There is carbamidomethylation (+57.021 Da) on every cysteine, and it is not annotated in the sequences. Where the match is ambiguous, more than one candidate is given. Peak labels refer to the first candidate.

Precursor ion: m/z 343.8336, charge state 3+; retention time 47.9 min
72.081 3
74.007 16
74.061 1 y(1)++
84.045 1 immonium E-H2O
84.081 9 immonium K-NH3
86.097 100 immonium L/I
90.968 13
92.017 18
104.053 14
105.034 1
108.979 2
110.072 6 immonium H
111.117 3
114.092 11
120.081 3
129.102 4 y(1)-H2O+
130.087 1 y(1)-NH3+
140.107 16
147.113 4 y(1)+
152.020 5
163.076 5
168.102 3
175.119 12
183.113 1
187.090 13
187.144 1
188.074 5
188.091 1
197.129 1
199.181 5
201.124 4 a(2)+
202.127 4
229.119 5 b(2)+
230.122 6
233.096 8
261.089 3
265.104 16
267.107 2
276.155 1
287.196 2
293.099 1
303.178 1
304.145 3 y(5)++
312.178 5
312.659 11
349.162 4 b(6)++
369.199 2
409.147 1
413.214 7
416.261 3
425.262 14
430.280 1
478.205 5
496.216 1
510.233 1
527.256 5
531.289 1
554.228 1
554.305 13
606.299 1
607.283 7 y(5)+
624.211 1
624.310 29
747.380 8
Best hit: IDHGHHEGK (probable)
PTMs: none; Molecular formula: C43H64N16O14; Calculated mass: 1028.4788 Da; Mass error: +0.2 ppm; Intensity explained: 33%; Bonds covered: 4 of 8; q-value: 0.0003; Order not fixed by the main ion series: I1-D2, H3-G4, E7-G8

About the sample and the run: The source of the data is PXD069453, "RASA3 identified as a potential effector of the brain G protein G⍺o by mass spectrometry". The sample was taken from Mus musculus. Sample conditions: material: whole brain lysate immunoprecipitate; treatment: control IgG IP; extract: gel plug in-gel tryptic digest. The proteins had been digested by trypsin. The peptides were measured on Q Exactive Plus.